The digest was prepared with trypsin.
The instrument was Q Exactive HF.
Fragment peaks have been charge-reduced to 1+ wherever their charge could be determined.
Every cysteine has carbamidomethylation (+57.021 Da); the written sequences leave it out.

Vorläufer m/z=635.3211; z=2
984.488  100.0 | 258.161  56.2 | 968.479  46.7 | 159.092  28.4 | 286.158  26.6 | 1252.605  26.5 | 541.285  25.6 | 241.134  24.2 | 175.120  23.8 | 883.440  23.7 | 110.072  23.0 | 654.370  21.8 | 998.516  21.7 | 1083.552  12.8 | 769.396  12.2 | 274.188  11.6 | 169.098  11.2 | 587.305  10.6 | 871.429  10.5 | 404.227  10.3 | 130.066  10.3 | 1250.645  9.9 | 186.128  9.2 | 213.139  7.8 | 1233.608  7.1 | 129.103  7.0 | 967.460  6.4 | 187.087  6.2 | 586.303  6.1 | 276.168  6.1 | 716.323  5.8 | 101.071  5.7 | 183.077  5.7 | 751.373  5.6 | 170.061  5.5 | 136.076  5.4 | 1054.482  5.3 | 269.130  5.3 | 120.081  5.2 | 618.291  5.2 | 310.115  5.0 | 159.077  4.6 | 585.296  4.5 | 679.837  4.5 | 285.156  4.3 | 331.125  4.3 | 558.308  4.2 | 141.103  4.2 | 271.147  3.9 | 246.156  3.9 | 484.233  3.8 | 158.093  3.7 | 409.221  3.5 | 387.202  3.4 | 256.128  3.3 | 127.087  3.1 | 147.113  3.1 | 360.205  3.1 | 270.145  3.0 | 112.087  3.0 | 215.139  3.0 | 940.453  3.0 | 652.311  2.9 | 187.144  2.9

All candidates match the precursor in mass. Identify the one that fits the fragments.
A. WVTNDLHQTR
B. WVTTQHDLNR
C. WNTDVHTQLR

Candidate A. b and y ions matched in the spectrum: 11 for A, 6 for B and 3 for C.

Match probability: 99%
Peak annotations: imm. Q 101.071 | imm. H 110.072 | imm. R-NH3 112.087 | y1-NH3 158.093 | imm. W 159.092 | y1 175.120 | a2 258.161 | y2 276.168 | b2 286.158 | TND internal 331.125 | b3 387.202 | y3 404.227 | y8-NH3++ 484.233 | y4 541.285 | y5 654.370 | y6 769.396 | y7 883.440 | y8-NH3 967.460 | y8 984.488 | y9 1083.552